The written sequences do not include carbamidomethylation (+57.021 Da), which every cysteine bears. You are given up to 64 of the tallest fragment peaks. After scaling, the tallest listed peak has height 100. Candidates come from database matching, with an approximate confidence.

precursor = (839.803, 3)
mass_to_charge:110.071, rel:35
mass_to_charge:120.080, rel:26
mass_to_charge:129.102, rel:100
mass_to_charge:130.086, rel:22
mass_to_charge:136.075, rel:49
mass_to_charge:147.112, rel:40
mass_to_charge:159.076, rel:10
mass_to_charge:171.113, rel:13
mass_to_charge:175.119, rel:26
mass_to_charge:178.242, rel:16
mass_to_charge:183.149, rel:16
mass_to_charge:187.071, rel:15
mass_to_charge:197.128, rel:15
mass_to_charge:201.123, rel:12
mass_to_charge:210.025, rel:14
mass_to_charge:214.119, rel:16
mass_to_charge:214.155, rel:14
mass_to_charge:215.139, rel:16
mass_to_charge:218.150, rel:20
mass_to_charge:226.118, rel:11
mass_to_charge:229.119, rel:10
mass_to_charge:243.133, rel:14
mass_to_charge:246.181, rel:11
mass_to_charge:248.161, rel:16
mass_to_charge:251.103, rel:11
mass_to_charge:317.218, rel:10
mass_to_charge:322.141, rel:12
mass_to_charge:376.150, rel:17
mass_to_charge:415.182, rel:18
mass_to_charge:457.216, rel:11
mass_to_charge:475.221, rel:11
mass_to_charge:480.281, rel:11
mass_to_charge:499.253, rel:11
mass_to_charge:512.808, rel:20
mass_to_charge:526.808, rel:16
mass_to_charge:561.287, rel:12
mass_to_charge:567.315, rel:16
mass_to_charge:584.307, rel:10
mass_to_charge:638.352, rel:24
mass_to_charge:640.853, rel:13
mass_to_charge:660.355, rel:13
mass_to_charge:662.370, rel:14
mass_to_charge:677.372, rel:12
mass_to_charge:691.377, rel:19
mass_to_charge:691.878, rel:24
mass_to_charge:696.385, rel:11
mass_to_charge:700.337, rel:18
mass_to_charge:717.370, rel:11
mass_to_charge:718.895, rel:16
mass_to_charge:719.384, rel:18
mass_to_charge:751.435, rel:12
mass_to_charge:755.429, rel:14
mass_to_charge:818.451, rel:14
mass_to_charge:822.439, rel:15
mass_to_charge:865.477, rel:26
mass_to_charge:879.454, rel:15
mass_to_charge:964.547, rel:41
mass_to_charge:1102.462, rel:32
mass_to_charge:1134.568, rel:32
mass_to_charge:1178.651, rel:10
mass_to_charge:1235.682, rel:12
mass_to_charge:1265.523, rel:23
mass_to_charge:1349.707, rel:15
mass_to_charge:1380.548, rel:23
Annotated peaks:
  147.112 y1+ +K
  246.181 y2+ +V
  317.218 y3+ +A
  480.281 y4+ +Y
  567.315 y5+ +S
  638.352 y6+ +A
  751.435 y7+ +I
  865.477 y8+ +N
  964.547 y9+ +V
  1178.651 y11+ +S(+27.99)V
  1349.707 y13+ +NG
  129.102 y1-H2O+
  130.086 y1-NH3+
  526.808 b9-NH3++
  718.895 b13-H2O++
  719.384 b13-NH3++
  818.451 b15-NH3++
  214.155 a2+
  322.141 int. ASY
  110.071 H immonium
  136.075 Y immonium
Suggested sequence: QLVNHKHIVVNGS(+27.99)VVNIASYAVK [strong]
Mods: formylation on S13; Formula: C113H185N33O32; Matched intensity: 43%; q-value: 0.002; From protein: Small ribosomal subunit protein uS4 (rpsD, A0A0H5BM77); Location: 112-134; Species: Prevotella intermedia; Measured neutral mass: 2516.387 Da; Order not shown by the fragments: Q1-V10, N11-G12, S13-V14

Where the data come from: Derived from Prevotella intermedia ATCC 25611 = DSM 20706. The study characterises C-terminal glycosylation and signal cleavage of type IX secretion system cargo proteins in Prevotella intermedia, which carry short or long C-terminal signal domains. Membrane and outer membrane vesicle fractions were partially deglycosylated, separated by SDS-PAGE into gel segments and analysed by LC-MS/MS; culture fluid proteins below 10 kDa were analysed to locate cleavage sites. Recorded for this sample: strain: ATCC 25611; medium: brain-heart infusion and tryptic soy broth with hemin, vitamin K and cysteine; time: 24 h growth. Proteolysis was carried out with trypsin. The instrument in this experiment was Orbitrap Fusion Lumos.